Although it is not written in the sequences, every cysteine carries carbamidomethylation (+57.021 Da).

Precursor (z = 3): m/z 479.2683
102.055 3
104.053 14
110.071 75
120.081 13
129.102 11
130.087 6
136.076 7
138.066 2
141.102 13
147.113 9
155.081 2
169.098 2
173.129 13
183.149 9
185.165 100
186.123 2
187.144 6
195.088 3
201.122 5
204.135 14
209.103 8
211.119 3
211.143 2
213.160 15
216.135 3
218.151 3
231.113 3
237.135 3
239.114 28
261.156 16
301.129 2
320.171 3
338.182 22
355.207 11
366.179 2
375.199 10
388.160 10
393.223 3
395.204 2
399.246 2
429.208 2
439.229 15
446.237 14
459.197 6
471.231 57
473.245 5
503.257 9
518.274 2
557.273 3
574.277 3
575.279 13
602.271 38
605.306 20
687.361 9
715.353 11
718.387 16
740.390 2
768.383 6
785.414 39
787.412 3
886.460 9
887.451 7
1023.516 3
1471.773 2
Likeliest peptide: not identified
Precursor neutral mass: 1434.783 Da

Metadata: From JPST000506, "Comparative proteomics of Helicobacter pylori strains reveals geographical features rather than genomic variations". Enzymatic digestion was performed using trypsin.